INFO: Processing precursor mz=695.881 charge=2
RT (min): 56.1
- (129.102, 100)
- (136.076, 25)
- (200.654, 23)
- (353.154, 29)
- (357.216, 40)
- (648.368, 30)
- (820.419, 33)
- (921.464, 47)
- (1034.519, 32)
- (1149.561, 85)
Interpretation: LKDLTGDASITTR [0.90]
Mods: none
Formula: C58H103N17O22
Backbone bonds with an ion: 5 of 12
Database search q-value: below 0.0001
Species: Chlamydomonas reinhardtii
Order not fixed by the main ion series: L1-K2, G6-D7, A8-R13
Annotated peaks:
y6	648.368
y8	820.419
y9	921.464
y11	1149.561
b3	357.216

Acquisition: This sample is of Chlamydomonas reinhardtii origin. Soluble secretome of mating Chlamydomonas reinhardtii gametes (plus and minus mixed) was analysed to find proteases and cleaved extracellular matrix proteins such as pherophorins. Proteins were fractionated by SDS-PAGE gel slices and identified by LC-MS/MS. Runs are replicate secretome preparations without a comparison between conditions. Experimental condition: material: soluble secretome of mating gametes; extract: SDS-PAGE gel slice, tryptic digest. The protease here was trypsin. Acquisition was done on Orbitrap Fusion.